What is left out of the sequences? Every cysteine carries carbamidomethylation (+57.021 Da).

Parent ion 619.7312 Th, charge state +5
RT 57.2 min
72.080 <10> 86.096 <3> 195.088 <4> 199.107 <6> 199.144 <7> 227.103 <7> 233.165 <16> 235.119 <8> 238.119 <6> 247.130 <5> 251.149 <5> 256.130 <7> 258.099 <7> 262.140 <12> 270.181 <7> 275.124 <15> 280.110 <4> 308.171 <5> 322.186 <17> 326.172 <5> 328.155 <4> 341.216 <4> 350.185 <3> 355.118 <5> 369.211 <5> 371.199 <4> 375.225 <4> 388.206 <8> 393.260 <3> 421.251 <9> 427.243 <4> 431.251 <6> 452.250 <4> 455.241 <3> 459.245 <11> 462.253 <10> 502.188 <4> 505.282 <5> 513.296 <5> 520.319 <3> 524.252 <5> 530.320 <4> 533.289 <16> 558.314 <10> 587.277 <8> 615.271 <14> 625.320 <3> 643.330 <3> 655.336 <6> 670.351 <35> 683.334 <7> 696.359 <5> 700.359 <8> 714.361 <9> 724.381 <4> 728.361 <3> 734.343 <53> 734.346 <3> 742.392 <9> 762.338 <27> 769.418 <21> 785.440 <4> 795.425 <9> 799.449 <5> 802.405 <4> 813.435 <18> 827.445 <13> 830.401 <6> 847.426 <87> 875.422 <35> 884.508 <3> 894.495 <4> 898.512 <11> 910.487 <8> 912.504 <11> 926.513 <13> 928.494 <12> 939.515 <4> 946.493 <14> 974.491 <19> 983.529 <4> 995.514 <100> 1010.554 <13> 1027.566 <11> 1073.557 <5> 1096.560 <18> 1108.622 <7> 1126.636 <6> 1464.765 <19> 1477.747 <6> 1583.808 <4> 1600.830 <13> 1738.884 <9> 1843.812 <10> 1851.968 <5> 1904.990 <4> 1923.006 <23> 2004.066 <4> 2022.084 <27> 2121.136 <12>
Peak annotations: 72.080 is Imm-V, 86.096 is Imm-L/I, 195.088 is internal GH, 199.107 is internal TP, 199.144 is internal VV, 227.103 is internal PE, 233.165 is a2+, 235.119 is internal HP, 238.119 is internal PSA-H2O, 247.130 is internal HH-CO, 251.149 is internal IH, 256.130 is internal PSA, 262.140 is y2+, 270.181 is internal VVA, 275.124 is internal HH, 308.171 is internal LGH, 322.186 is internal AIH, 326.172 is internal PEV, 355.118 is internal GHC, 369.211 is internal PSAL, 375.225 is y3+, 388.206 is internal IHH, 427.243 is a4+, 455.241 is b4+, 459.245 is internal AIHH, 462.253 is y4+, 502.188 is internal GHCF, 533.289 is y5+, 587.277 is a5+, 615.271 is b5+, 670.351 is y6+, 724.381 is y14-NH3++, 734.343 is a6+, 762.338 is b6+, 769.418 is y7+, 847.426 is a7+, 875.422 is b7+, 946.493 is a8+, 974.491 is b8+, 995.514 is y9+, 1073.557 is b9+, 1096.560 is y10+, 1464.765 is y14+, 1583.808 is y15-H2O+, 1738.884 is y16+, 1851.968 is y17+, 1904.990 is y18-H2O+, 1923.006 is y18+, 2004.066 is y19-H2O+, 2022.084 is y19+, 2121.136 is y20+
Suggested sequence: FLGHCFLVVVAIHHPSALTPEVHASLDK, probability 99%
Modifications: only the fixed ones; Mass error: -0.8 ppm; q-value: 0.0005; Observed mass: 3093.620 Da

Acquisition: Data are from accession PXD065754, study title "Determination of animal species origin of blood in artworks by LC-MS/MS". The sample: extract: tryptic peptide digest. Digested with trypsin. Spectrometer: timsTOF HT.